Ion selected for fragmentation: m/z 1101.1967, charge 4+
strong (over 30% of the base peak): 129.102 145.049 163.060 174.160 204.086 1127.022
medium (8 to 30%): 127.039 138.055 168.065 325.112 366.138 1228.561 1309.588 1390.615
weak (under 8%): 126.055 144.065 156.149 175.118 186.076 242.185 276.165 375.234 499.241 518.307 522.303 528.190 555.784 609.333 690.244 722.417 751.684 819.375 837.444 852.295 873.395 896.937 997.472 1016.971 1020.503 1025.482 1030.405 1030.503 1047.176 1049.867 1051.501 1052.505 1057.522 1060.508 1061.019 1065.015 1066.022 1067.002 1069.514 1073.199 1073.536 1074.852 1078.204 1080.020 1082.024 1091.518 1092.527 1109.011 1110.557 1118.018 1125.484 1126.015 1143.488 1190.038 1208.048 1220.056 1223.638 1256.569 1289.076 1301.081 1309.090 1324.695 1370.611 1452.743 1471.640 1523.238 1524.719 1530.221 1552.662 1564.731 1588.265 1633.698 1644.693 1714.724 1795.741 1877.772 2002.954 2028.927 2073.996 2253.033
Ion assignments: 175.12: y(1); 276.17: y(2); 375.23: y(3); 522.30: y(4); 609.33: y(5); 722.42: y(6); 837.44: y(7); 997.47: y(8); 499.24: y(8)++; 1110.56: y(9); 555.78: y(9)++; 1223.64: y(10); 1324.70: y(11); 1452.74: y(12); 138.06: HexNAc fragment; 144.07: HexNAc fragment; 168.07: HexNAc-2H2O; 186.08: HexNAc-H2O; 204.09: HexNAc; 366.14: HexHexNAc; 528.19: Hex2HexNAc; 751.68: Y1+++; 819.38: Y2+++; 873.40: Y3+++; 1025.48: Y0++; 1127.02: Y1++; 1228.56: Y2++; 1309.59: Y3++; 1390.62: Y4++; 1471.64: Y5++; 2253.03: Y1
Call: GSN[+2350.7926]HSDQTIIC[+57.0215]DLSFVTR with an M+1 precursor 90%
Molecular formula: C173H282N28O101S
Protein: pH-regulated antigen PRA1 (PRA1, P87020)
Location: 133-150
Species: Candida albicans
Observed mass: 4400.758 Da (M+1 peak)
Stretches of unproven order: G1-D6

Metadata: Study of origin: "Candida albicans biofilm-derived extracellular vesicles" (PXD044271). Biological source: Candida albicans. Sample details: strain: SC5314; material: biofilm-derived extracellular vesicles; medium: RPMI 1640 with HEPES; time: 48 h biofilm growth. Digestion enzyme: trypsin. Recorded on Q Exactive HF.